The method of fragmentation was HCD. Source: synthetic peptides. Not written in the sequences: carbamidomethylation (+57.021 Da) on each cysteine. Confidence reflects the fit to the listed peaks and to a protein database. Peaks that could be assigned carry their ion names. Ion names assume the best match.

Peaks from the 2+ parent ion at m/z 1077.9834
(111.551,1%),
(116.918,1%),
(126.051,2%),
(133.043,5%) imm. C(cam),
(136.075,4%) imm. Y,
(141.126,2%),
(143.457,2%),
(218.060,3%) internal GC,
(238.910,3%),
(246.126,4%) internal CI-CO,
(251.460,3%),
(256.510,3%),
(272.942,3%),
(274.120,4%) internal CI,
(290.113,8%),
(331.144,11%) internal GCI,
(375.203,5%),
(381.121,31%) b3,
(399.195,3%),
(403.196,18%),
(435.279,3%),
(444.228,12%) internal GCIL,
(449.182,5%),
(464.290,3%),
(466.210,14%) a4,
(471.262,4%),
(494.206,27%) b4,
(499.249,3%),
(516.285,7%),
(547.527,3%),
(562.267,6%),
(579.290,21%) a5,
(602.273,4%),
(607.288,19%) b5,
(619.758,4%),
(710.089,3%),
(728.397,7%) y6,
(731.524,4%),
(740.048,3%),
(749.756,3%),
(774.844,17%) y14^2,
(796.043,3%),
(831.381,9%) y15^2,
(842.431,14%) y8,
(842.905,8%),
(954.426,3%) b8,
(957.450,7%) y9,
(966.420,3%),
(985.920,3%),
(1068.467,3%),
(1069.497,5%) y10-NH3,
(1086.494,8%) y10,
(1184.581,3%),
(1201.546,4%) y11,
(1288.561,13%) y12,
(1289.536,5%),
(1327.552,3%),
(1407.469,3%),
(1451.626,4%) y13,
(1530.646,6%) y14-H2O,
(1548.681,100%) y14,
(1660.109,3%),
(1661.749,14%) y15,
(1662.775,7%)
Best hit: YGCILPYSDEDGGPQDQLK
Confidence: 99%
Chemical formula: C93H139N23O34S
Monoisotopic mass: 2153.9575 Da
Precursor mass error: -2.5 ppm
Share of listed intensity explained: 70%
Cleavages seen: 10 of 18